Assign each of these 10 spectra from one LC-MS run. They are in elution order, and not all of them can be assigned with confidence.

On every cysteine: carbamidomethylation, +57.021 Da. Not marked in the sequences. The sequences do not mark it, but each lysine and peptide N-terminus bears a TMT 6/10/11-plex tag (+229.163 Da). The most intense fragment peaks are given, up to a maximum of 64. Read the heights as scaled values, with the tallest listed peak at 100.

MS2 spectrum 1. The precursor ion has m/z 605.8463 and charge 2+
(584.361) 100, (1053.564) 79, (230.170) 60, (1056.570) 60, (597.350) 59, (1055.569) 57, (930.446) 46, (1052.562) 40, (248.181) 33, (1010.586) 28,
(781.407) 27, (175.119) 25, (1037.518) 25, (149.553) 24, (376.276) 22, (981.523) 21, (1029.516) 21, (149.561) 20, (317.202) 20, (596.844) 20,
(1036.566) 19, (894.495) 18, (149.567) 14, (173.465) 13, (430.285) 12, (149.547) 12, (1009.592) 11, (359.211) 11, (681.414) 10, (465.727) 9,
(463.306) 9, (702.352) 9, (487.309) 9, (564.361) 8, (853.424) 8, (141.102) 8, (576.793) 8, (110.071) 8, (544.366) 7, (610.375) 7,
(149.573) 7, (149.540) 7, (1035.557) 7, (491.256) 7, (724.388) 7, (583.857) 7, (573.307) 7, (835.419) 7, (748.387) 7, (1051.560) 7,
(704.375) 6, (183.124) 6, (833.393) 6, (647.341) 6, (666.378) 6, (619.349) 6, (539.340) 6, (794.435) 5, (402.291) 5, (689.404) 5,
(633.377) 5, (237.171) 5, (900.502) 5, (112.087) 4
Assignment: SIGCTSK
Confidence in the match: near certain, 99%
Modifications: only the fixed ones; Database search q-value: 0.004; Source protein: Uncharacterized protein (CTHT_0073170, G0SHS2); Species: Chaetomium thermophilum; Residues the ladder does not order: none
Assignments:
230.170  whole tag
317.202  b1
376.276  y1
402.291  a2
430.285  b2
463.306  y2
487.309  b3
564.361  y3
596.844  p-H2O++
619.349  a4
647.341  b4
724.388  y4
748.387  b5
781.407  y5
835.419  b6
894.495  y6

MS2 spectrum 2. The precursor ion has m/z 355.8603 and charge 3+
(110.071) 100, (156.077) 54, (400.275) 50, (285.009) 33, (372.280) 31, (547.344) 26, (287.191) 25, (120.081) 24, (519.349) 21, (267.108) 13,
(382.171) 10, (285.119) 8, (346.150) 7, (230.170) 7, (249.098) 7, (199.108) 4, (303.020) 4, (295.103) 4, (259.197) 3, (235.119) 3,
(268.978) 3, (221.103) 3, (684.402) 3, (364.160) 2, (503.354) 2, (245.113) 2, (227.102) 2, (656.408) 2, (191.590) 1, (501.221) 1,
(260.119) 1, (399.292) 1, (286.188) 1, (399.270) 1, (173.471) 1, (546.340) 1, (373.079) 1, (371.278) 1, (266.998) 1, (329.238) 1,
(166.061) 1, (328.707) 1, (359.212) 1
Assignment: GLFHPEH
Confidence in the match: near certain, 99%
Modifications: only the fixed ones; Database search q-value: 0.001; Source protein: Tubulin alpha chain (CTHT_0015250, G0S1Y1); Species: Chaetomium thermophilum; Residues the ladder does not order: none
Assignments:
110.071  Imm-H
120.081  Imm-F
156.077  y1
191.590  y3++
199.108  int PE-CO
227.102  int PE
230.170  whole tag
235.119  int HP
259.197  a1
260.119  y4++
267.108  y2-H2O
285.119  y2
287.191  b1
364.160  y3-H2O
372.280  a2
382.171  y3
400.275  b2
501.221  y4-H2O
519.349  a3
547.344  b3
656.408  a4
684.402  b4

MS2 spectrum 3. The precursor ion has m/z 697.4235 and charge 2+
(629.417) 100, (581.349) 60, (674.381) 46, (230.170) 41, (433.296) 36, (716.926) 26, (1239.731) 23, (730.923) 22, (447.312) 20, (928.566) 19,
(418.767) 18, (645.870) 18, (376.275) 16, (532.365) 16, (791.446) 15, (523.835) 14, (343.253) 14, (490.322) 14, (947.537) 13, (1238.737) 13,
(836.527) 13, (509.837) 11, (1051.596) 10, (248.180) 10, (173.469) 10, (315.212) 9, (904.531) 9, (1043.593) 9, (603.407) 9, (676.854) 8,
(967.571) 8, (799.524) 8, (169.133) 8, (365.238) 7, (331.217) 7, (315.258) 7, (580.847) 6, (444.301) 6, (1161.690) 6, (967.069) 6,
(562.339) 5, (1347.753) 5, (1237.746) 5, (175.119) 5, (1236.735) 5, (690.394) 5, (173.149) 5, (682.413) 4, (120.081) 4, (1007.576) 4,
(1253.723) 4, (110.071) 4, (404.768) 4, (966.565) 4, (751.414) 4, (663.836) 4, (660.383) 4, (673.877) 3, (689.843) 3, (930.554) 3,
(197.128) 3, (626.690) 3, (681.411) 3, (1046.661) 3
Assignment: LFITQDAK
Confidence in the match: near certain, 99%
Modifications: only the fixed ones; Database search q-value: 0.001; Source protein: NAD-specific glutamate dehydrogenase (CTHT_0027020, G0S6V6); Species: Chaetomium thermophilum; Residues the ladder does not order: none
Assignments:
120.081  Imm-F
230.170  whole tag
315.258  a1
343.253  b1
376.275  y1
447.312  y2
490.322  b2
562.339  y3
603.407  b3
690.394  y4
791.446  y5
904.531  y6
947.537  b6
1051.596  y7

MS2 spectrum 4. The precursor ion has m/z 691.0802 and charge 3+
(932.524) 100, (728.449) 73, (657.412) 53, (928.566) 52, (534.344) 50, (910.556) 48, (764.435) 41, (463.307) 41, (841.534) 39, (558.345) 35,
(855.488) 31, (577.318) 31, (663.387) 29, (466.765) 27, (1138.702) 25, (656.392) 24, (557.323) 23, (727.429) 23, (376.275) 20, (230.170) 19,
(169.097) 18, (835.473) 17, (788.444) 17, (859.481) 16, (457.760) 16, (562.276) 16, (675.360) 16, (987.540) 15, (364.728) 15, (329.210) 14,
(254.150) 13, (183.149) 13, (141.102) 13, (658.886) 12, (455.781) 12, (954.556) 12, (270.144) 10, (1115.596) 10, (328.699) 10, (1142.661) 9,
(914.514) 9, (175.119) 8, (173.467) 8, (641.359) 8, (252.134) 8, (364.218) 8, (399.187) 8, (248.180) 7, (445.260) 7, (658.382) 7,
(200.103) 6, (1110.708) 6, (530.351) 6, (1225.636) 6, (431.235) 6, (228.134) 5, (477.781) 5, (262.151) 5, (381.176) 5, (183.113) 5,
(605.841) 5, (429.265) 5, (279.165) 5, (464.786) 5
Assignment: TNIVALSPIPATEASK at M+1
Confidence in the match: near certain, 99%
Modifications: only the fixed ones; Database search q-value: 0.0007; Source protein: Nucleoporin NUP170 (NUP170, G0S7B6); Species: Chaetomium thermophilum; Residues the ladder does not order: T1-N2, P8-I9
Assignments:
141.102  int PA-CO
169.097  int PA
228.134  int NI
230.170  whole tag
252.134  int PAT-H2O
270.144  int PAT
376.275  y1
399.187  int PATE
445.260  b2
457.760  y7-H2O++
463.307  y2
466.765  y7++
530.351  a3
534.344  y3
558.345  b3
657.412  b4
663.387  y4
728.449  b5
764.435  y5
835.473  y6
841.534  b6
910.556  b7-H2O
914.514  y7-H2O
928.566  b7
932.524  y7
1110.708  a9
1138.702  b9
1142.661  y9

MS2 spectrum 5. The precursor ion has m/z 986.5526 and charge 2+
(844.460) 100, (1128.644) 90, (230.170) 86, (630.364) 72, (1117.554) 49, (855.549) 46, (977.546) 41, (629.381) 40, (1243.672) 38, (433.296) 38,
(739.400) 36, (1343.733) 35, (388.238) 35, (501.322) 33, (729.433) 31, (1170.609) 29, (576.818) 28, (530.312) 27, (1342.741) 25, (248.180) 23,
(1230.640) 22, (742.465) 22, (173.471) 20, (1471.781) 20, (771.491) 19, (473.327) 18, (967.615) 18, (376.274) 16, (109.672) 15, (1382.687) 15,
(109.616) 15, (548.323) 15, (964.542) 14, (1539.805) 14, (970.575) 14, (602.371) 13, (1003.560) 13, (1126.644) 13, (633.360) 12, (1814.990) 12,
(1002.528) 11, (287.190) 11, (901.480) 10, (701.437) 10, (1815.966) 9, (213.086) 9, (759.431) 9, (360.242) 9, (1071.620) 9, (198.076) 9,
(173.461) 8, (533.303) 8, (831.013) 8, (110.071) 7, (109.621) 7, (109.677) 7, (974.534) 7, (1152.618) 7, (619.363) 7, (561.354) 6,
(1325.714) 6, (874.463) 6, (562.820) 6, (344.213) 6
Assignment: GTIEVDGTDLIVN[-17.0265]GK
Confidence in the match: likely, 75%
Assignments:
230.170  whole tag
287.190  b1
360.242  a2
376.274  y1
388.238  b2
433.296  y2
473.327  a3
501.322  b3
530.312  y3
602.371  a4
629.381  y4
630.364  b4
701.437  a5
729.433  b5
742.465  y5
844.460  b6
855.549  y6
901.480  b7
970.575  y7
974.534  a8
977.546  p-H2O++
1002.528  b8
1071.620  y8
1117.554  b9
1128.644  y9
1230.640  b10
1243.672  y10
1325.714  b11-H2O
1342.741  y11
1343.733  b11
1471.781  y12
1539.805  b13

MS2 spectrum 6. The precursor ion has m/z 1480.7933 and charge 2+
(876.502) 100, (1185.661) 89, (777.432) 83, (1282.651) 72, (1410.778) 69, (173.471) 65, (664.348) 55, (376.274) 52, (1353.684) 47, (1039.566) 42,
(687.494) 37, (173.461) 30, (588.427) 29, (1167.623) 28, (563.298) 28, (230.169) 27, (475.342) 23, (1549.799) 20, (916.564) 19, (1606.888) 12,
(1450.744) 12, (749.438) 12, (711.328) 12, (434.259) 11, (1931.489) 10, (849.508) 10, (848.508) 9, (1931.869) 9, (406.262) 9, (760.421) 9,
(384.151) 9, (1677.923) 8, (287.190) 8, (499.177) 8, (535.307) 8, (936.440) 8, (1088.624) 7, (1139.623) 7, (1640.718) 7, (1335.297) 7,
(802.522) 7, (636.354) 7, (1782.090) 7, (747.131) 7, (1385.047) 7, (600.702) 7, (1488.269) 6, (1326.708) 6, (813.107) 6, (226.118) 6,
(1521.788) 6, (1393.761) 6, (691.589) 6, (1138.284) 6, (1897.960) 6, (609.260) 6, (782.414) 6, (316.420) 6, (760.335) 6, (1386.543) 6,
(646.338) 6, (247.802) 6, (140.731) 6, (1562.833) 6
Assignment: GFETLVYQDAPVPQPGDNDVLVK at M+1
Confidence in the match: near certain, 99%
Modifications: only the fixed ones; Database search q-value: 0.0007; Source protein: Alcohol dehydrogenase-like protein (CTHT_0049370, G0SB93); Species: Chaetomium thermophilum; Residues the ladder does not order: P13-Q14, G16-D17
Assignments:
226.118  int PQ
230.169  whole tag
287.190  b1
376.274  y1
384.151  int PGDN
406.262  a2
434.259  b2
475.342  y2
499.177  int PGDND
535.307  a3
563.298  b3
588.427  y3
609.260  int PQPGDN
636.354  a4
646.338  b4-H2O
664.348  b4
687.494  y4
749.438  a5
777.432  b5
802.522  y5
848.508  a6
849.508  a6 iso1
876.502  b6
916.564  y6
1039.566  b7
1088.624  y8
1139.623  y19-H2O++
1167.623  b8
1185.661  y9
1282.651  b9
1353.684  b10
1393.761  y11-NH3
1410.778  y11
1450.744  b11
1549.799  b12
1606.888  y13
1677.923  y14

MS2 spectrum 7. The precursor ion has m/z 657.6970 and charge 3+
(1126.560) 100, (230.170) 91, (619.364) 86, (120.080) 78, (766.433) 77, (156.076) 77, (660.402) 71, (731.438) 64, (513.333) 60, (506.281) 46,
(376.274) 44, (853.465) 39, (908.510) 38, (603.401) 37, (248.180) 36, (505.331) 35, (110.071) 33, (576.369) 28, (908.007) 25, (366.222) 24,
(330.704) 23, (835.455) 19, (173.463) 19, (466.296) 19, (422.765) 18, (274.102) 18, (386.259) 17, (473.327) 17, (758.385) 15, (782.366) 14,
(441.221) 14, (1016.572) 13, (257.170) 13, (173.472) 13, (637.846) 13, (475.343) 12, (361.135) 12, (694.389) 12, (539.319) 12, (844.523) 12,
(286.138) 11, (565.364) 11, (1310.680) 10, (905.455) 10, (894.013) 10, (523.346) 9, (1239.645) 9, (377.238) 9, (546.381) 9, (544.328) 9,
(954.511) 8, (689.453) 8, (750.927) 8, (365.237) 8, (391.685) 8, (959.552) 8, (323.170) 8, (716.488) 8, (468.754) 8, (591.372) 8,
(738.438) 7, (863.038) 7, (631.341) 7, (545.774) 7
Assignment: FELFSTGDLAFKH at M+1
Confidence in the match: near certain, 99%
Modifications: only the fixed ones; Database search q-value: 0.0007; Source protein: nitric oxide dioxygenase (CTHT_0058780, G0SCY1); Species: Chaetomium thermophilum; Residues the ladder does not order: none
Assignments:
110.071  Imm-H
120.080  Imm-F
156.076  y1
230.170  whole tag
257.170  y2++
274.102  int TGD
286.138  int GDL
330.704  y3++
361.135  int STGD
366.222  y4++
377.238  b1
422.765  y5++
505.331  int FK
506.281  b2
513.333  y2
576.369  int AFK
591.372  a3
619.364  b3
660.402  y3
689.453  int LAFK
731.438  y4
738.438  a4
766.433  b4
835.455  b5-H2O
844.523  y5
853.465  b5
908.007  b12++
908.510  b12++ iso1
954.511  b6
959.552  y6
1016.572  y7
1126.560  b8
1239.645  b9
1310.680  b10

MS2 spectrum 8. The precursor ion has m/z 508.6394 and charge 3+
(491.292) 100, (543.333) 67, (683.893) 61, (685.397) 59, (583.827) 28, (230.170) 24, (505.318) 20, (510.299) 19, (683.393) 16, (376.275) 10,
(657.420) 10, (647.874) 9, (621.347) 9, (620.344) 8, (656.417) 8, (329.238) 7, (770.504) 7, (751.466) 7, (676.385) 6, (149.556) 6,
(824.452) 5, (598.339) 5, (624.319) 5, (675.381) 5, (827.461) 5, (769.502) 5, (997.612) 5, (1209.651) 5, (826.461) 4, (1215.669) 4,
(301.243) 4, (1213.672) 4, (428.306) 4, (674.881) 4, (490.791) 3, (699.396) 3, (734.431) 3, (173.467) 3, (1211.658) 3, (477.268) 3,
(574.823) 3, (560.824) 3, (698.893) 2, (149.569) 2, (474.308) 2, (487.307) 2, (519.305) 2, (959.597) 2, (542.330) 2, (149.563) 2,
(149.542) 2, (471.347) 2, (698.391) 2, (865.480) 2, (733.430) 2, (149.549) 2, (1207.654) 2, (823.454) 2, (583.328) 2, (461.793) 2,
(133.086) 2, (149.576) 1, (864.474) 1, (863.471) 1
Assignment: VVDLLLDEK with a sodium ion in place of a proton (+21.982 Da); the site is not settled
Confidence in the match: very likely, 90%
Source protein: Aminopeptidase (CTHT_0067310, G0SGR7); Species: Chaetomium thermophilum
Assignments:
230.170  whole tag
301.243  a1
329.238  b1
376.275  y1
428.306  b2
477.268  int LLLD[+21.9819]
487.307  y2-H2O
491.292  y6++
505.318  y2
543.333  b3
598.339  y8++
624.319  y3-H2O
656.417  b4
769.502  b5

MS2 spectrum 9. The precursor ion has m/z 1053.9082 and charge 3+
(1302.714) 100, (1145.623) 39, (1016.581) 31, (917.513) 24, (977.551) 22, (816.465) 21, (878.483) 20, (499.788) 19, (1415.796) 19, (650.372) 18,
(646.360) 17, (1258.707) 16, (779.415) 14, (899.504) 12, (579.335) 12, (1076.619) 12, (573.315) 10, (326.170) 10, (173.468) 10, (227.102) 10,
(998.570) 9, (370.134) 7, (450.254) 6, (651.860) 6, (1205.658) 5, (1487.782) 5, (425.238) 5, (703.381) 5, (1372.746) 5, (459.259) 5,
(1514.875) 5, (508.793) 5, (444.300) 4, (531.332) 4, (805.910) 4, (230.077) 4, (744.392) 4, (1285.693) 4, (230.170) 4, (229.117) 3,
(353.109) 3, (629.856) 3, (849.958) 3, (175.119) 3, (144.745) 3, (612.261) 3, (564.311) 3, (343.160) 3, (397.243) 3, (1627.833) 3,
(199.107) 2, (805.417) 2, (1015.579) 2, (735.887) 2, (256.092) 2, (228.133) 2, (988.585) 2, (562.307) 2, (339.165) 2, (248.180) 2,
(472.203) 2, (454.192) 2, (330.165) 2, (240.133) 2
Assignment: TISN[+0.9840]GLTVELNDGTVLPEVVVEAPLGHR
Confidence in the match: near certain, 99%
Modifications: deamidation on N4; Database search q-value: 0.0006; Source protein: 2-methylcitrate dehydratase-like protein (CTHT_0013170, G0S1D1); Species: Chaetomium thermophilum; Residues the ladder does not order: T1-I2, G13-T14, P24-H27
Assignments:
175.119  y1
199.107  int PE-CO
227.102  int PE
228.133  int LN
229.117  int VE
230.077  int ND
230.170  whole tag
326.170  int PEV
330.165  int TVE
343.160  int LND
425.238  int PEVV
444.300  b2
472.203  int ELND
531.332  b3
562.307  y5-NH3
579.335  y5
646.360  b4
650.372  y6
651.860  y12++
703.381  b5
779.415  y7
816.465  b6
878.483  y8
899.504  b7-H2O
917.513  b7
977.551  y9
988.585  a8
998.570  b8-H2O
1016.581  b8
1076.619  y10
1145.623  b9
1205.658  y11
1258.707  b10
1285.693  y12-NH3
1302.714  y12
1372.746  b11
1415.796  y13
1487.782  b12
1514.875  y14
1627.833  b14-H2O

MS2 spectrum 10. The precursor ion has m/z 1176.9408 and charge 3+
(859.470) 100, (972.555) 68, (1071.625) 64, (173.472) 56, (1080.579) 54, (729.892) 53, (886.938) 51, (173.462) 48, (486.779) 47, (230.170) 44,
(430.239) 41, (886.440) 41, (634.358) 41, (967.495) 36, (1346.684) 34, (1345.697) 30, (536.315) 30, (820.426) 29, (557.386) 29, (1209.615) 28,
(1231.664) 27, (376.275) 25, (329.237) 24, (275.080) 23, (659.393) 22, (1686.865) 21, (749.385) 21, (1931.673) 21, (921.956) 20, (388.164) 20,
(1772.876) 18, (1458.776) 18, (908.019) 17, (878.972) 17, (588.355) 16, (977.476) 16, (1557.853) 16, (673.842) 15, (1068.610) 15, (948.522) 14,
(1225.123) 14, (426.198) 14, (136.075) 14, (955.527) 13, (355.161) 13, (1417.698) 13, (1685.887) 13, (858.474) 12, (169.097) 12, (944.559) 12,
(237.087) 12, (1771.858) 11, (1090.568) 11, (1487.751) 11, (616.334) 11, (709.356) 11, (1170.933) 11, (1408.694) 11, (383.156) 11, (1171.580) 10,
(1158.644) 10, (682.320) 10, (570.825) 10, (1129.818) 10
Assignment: VSTAAAELVCNIVQAPEQAHELFADEEK at M+1
Confidence in the match: near certain, 98%
Modifications: only the fixed ones; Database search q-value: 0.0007; Source protein: UNC-45/Cro1/She4 central domain-containing protein (CTHT_0004450, G0RXV7); Species: Chaetomium thermophilum; Residues the ladder does not order: S2-A4, A6-E7, P16-Q18
Assignments:
169.097  int AP
230.170  whole tag
275.080  int CN
329.237  b1
355.161  int PEQ
376.275  y1
388.164  int CNI
426.198  int QAPE
588.355  b4
634.358  y3
659.393  b5
673.842  y9++
709.356  y10++
749.385  y4
820.426  y5
859.470  b7
886.440  y13++
886.938  y13++ iso1
921.956  y14++
944.559  a8
967.495  y6
972.555  b8
977.476  y15-NH3++
1071.625  b9
1080.579  y7
1170.933  p-NH3+++
1209.615  y8
1231.664  b10
1345.697  b11
1346.684  y9
1417.698  y10
1458.776  b12
1557.853  b13
1685.887  b14
1771.858  y13

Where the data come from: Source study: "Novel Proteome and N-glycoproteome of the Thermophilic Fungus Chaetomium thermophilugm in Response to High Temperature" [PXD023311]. The origin of the sample is Thermochaetoides thermophila. Recorded for this sample: strain: CGMCC 3.17990; material: mycelium; medium: CCM medium; time: 3 days growth; temperature: 30, 50 and 55 °C mixed in one TMT set; fraction: 15. The digest was prepared with trypsin. Acquired on Q Exactive Plus with HCD.